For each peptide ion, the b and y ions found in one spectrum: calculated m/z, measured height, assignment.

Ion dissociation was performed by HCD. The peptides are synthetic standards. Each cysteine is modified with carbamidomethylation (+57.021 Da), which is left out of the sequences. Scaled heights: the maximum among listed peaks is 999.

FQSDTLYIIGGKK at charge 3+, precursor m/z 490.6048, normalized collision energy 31
* mz=147.113; rel_int=76; id=y_1
* mz=195.129; rel_int=6; id=y_4++
* mz=251.671; rel_int=117; id=y_5++
* mz=275.208; rel_int=50; id=y_2
* mz=276.134; rel_int=249; id=b_2
* mz=308.213; rel_int=54; id=y_6++
* mz=332.229; rel_int=85; id=y_3
* mz=363.166; rel_int=25; id=b_3
* mz=389.251; rel_int=808; id=y_4
* mz=389.745; rel_int=68; id=y_7++
* mz=446.287; rel_int=15; id=y_8++
* mz=478.193; rel_int=56; id=b_4
* mz=496.811; rel_int=84; id=y_9++
* mz=502.335; rel_int=999; id=y_5
* mz=554.324; rel_int=35; id=y_10++
* mz=579.241; rel_int=108; id=b_5
* mz=597.840; rel_int=276; id=y_11++
* mz=615.419; rel_int=575; id=y_6
* mz=661.869; rel_int=40; id=y_12++
* mz=692.325; rel_int=186; id=b_6
* mz=778.482; rel_int=583; id=y_7
* mz=855.388; rel_int=98; id=b_7
* mz=891.566; rel_int=93; id=y_8
* mz=968.472; rel_int=13; id=b_8
* mz=992.614; rel_int=52; id=y_9
* mz=1107.641; rel_int=17; id=y_10

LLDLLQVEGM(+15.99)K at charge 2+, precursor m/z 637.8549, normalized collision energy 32
* mz=147.113; rel_int=775; id=y_1
* mz=227.175; rel_int=525; id=b_2
* mz=342.202; rel_int=999; id=b_3
* mz=351.170; rel_int=266; id=y_3
* mz=467.257; rel_int=581; id=y_8++
* mz=579.281; rel_int=258; id=y_5
* mz=707.339; rel_int=323; id=y_6
* mz=820.423; rel_int=487; id=y_7
* mz=1048.534; rel_int=682; id=y_9

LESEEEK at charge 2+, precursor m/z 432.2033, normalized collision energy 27
* mz=147.113; rel_int=166; id=y_1
* mz=243.134; rel_int=266; id=b_2
* mz=276.155; rel_int=134; id=y_2
* mz=405.198; rel_int=76; id=y_3
* mz=534.241; rel_int=44; id=y_4
* mz=621.273; rel_int=999; id=y_5
* mz=750.315; rel_int=506; id=y_6